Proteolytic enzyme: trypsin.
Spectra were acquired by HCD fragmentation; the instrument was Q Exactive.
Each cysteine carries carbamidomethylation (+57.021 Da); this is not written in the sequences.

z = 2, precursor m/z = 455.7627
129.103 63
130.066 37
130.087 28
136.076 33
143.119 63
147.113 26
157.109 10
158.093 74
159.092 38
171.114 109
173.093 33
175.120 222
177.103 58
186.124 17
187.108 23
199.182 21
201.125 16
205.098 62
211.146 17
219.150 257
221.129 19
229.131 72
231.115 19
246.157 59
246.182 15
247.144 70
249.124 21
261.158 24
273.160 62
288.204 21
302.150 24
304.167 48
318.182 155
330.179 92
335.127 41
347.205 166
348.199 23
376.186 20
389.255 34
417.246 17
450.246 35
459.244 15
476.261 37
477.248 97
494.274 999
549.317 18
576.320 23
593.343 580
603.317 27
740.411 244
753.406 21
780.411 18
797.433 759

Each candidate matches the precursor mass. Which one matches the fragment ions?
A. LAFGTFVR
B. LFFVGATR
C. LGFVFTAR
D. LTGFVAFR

Candidate C, LGFVFTAR. Ion matches (b and y): 2 for A, 4 for B, 10 for C and 2 for D.

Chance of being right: 0.99
Interpreted peaks: 494.274: y4+; 797.433: y7+; 593.343: y5+; 219.150: internal FV-CO; 740.411: y6+; 175.120: y1+; 347.205: y3+; 318.182: b3+; 171.114: b2+; 477.248: y4-NH3+; 330.179: y3-NH3+; 158.093: y1-NH3+; 229.131: y2-NH3+; 247.144: internal FV; 143.119: a2+; 205.098: internal GF; 246.157: y2+; 177.103: internal GF-CO; 304.167: internal GFV; 476.261: y4-H2O+; 389.255: a4+; 173.093: internal TA; 576.320: y5-NH3+; 249.124: internal FT; 231.115: internal FT-H2O; 221.129: internal FT-CO; 780.411: y7-NH3+; 417.246: b4+; 157.109: y1-H2O+